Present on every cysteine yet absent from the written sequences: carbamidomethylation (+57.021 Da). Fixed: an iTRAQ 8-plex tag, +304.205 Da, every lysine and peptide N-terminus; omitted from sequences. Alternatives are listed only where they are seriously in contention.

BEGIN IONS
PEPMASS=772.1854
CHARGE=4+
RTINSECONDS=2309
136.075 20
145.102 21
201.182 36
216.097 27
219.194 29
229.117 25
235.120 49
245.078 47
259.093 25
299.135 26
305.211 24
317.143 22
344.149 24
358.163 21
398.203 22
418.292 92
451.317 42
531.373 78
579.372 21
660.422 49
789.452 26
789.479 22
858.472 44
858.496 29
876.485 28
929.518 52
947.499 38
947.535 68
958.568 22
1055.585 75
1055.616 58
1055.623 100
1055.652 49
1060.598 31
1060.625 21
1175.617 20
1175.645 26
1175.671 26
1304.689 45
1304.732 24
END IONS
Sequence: LIEESAIDEVVVTNTIPHEIQK
Match probability: 0.99
Molecular formula: C123[13C]14H229N33[15N]2O44; Monoisotopic mass: 3084.7168 Da; Mass error: -1.4 ppm; Intensity explained: 61%; Bond coverage: 13 of 21; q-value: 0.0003; Protein: Phosphoribosyl pyrophosphate synthase-associated protein 2 (PRPSAP2, A0ABI7Y1N2); Protein's organism: Felis catus; Measured neutral mass: 3084.712 Da; Residues the ladder does not order: V10-I16, H18-I20
Fragment annotation: 216.10 = int TN | 229.12 = int ID | 235.12 = int PH | 245.08 = int DE | 259.09 = int EE | 299.14 = int TNT-H2O | 305.21 = cleaved tag | 317.14 = int TNT | 358.16 = int IDE | 418.29 = b1 | 451.32 = y1 | 531.37 = b2 | 579.37 = y2 | 660.42 = b3 | 789.48 = b4 | 858.50 = b5-H2O | 876.49 = b5 | 929.52 = b6-H2O | 947.54 = b6 | 958.57 = y5 | 1055.62 = y6 | 1060.63 = b7 | 1175.65 = b8 | 1304.69 = b9

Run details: The biological source of the sample is Felis catus. The sample: time: 7 days post-infection. Digestion of the proteins employed trypsin. The instrument was TripleTOF 5600.